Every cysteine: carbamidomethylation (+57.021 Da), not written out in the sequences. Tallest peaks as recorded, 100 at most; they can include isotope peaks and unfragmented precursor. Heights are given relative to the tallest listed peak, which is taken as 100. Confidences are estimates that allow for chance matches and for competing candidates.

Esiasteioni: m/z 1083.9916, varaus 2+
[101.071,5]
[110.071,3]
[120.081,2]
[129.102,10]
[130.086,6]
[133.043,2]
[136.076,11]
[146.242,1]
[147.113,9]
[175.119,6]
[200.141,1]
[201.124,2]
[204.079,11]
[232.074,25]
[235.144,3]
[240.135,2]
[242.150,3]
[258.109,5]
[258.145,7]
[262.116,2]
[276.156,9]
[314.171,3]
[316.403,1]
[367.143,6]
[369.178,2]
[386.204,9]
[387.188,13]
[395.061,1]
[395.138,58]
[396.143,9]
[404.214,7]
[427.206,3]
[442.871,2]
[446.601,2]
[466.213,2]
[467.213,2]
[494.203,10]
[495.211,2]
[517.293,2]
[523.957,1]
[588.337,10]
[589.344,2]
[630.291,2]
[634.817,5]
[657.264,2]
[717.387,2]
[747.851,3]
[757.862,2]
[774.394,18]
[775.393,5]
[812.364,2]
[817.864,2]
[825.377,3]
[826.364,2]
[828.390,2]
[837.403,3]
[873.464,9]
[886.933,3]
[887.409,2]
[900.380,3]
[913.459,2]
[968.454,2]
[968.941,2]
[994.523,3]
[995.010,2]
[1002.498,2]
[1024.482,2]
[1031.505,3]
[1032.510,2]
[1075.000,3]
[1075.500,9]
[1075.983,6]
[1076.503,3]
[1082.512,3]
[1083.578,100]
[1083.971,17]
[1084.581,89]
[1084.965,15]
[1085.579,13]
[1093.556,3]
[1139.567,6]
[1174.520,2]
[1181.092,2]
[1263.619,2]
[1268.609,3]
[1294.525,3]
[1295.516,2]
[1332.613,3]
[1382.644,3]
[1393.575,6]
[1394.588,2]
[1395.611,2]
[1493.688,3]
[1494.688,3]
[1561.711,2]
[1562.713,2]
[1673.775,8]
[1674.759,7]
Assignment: CAYVYQNEHEVGEAIQEK - very high, 99%
Modified residues: only the fixed ones; Elemental formula: C93H139N25O33S; Bonds covered: 16 of 17; Order taken from the database: C1-A2
Peak identities: 101.071 is imm Q, 110.071 is imm H, 129.102 is y1-H2O, 130.086 is y1-NH3, 133.043 is a1, 136.076 is imm Y, 147.113 is y1, 204.079 is a2, 232.074 is b2, 242.150 is IQ internal, 258.109 is QE internal, 258.145 is y2-H2O, 276.156 is y2, 314.171 is EAI internal, 367.143 is a3, 386.204 is y3-H2O, 387.188 is y3-NH3, 395.138 is b3, 396.143 is b3 13C, 404.214 is y3, 466.213 is a4, 494.203 is b4, 495.211 is b4 13C, 517.293 is y4, 588.337 is y5, 589.344 is y5 13C, 634.817 is y11++, 657.264 is b5, 717.387 is y6, 774.394 is y7, 775.393 is y7 13C, 828.390 is y14-H2O++, 837.403 is y14++, 873.464 is y8, 886.933 is y15++, 968.454 is y16++, 1002.498 is y9, 1075.000 is precursor-H2O++, 1139.567 is y10, 1268.609 is y11, 1294.525 is b10, 1382.644 is y12, 1393.575 is b11, 1394.588 is b11 13C, 1493.688 is y13-NH3, 1494.688 is y13-NH3 13C, 1673.775 is y14

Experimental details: The material is from Homo sapiens. Sample details: run type: fraction series; strain: MHCC97H; material: cells; health: hepatocellular carcinoma; method: Q Exactive, data-dependent LC-MS/MS. Fragmentation by HCD.